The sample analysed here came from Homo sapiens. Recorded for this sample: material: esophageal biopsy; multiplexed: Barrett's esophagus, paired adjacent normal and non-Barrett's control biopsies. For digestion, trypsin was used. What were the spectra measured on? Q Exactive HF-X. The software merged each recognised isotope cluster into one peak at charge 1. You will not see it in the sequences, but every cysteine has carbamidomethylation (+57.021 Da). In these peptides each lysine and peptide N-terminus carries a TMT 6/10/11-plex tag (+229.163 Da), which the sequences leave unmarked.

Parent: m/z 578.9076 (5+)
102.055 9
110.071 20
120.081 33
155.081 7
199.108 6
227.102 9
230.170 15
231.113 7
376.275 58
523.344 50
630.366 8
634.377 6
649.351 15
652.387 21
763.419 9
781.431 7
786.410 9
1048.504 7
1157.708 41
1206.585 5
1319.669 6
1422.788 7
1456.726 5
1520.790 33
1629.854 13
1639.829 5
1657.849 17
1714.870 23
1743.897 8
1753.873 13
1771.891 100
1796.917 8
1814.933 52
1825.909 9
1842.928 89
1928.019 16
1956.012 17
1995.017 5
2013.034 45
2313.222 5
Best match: ASFNHFDKDHGGALGPEEFK (prob. 99%)
Modifications: only the fixed ones
Calculated mass: 2889.5018 Da
Error: -0.1 ppm
Matched intensity: 89%
Protein: Alpha-actinin-4 (ACTN4, O43707)
Position in protein: 772-791
Taxon: Homo sapiens
Neutral mass: 2889.502 Da
Interpreted peaks: 1771.89 b12, 1842.93 b13, 376.28 y1, 1814.93 a13, 523.34 y2, 2013.03 b15, 120.08 immonium F, 1520.79 b9, 1714.87 b11, 652.39 y3, 110.07 immonium H, 1657.85 b10, 1956.01 b14, 1928.02 a14, 230.17 intact tag, 649.35 b4, 1629.85 a10, 1753.87 b12-H2O, 102.06 immonium E, 786.41 b5, 1825.91 b13-NH3, 763.42 y4-H2O, 227.10 int. PE, 1743.90 a12, 781.43 y4, 155.08 int. GP, 1048.50 b7, 634.38 y3-H2O, 199.11 int. PE-CO, 1639.83 b10-H2O, 1995.02 b15-H2O